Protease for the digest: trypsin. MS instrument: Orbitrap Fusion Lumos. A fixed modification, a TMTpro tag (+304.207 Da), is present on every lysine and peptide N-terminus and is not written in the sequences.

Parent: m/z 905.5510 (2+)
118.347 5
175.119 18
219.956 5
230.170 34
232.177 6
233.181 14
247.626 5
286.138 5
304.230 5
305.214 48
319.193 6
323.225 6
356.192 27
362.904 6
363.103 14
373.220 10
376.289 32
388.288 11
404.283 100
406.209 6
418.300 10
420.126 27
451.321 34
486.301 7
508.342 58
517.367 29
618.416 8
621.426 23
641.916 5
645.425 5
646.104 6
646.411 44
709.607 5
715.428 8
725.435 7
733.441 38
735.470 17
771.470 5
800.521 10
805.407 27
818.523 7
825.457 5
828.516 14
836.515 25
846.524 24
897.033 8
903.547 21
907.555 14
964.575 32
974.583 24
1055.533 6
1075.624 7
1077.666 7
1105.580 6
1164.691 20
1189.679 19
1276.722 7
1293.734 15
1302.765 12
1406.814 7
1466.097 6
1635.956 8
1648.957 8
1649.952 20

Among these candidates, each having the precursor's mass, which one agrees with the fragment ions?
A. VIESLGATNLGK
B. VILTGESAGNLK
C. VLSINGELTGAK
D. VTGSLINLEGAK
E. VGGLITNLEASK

A
b and y ions matched to peaks: 21 for A, 7 for B, 5 for C, 3 for D and 3 for E.

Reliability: 99%
Marked peaks: intact tag = 305.214, a1 = 376.289, b1 = 404.283, y1 = 451.321, y2 = 508.342, b2 = 517.367, a3 = 618.416, y3 = 621.426, b3 = 646.411, b4-H2O = 715.428, b4 = 733.441, y4 = 735.470, b5-H2O = 828.516, y5 = 836.515, b5 = 846.524, p-NH3²⁺ = 897.033, b6 = 903.547, y6 = 907.555, y7 = 964.575, b7 = 974.583, b8 = 1075.624, y8 = 1077.666, y9 = 1164.691, b9 = 1189.679, y10 = 1293.734, b10 = 1302.765, y11 = 1406.814